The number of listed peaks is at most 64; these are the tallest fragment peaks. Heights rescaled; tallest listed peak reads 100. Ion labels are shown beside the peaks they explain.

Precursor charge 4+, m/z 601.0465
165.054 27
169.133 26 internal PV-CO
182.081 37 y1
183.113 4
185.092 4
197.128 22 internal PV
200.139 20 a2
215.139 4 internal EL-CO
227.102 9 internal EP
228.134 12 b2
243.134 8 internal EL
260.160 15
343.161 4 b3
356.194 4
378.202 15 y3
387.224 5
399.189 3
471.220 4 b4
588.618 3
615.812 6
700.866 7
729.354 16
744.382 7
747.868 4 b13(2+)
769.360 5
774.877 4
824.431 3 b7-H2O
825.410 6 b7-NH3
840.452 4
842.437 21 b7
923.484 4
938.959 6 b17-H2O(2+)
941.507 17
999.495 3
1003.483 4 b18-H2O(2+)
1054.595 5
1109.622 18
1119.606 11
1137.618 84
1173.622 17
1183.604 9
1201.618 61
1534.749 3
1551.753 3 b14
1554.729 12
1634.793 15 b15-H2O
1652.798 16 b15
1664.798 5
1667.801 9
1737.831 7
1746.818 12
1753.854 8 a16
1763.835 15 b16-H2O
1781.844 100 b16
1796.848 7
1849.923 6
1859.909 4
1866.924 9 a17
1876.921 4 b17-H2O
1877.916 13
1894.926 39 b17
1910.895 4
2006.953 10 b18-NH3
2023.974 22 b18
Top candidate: NLDQKKDEKHNSGGTELEPVY
Assignment confidence: 99%
Modifications: none
Molecular formula: C102H161N29O38
Calculated monoisotopic mass: 2400.1557 Da
Precursor error: +0.5 ppm
Explained intensity: 51%
Bond coverage: 11 of 20
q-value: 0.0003
Protein: Striatin N-terminal domain-containing protein (cash-1, A0A486WY88)
Taxon: Caenorhabditis elegans
Measured neutral mass: 2400.157 Da

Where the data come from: Sample source (organism): Caenorhabditis elegans. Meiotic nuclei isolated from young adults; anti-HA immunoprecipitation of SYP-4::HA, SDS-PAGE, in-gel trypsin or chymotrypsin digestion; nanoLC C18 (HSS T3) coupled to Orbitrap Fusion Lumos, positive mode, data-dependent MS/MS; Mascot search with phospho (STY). Sample details: strain: syp-4::ha(ie29); gfp::cosa-1(meIs8); genotype: HA-tagged SYP-4, GFP-tagged COSA-1; material: meiotic nuclei from germline; time: young adult (48 hours after L1); medium: peptone-enriched nematode growth medium with E. coli OP50; treatment: bait: anti-HA antibody (SYP-4::HA); extract: anti-HA immunoprecipitation, in-gel digestion. Peptides were generated by digestion with chymotrypsin.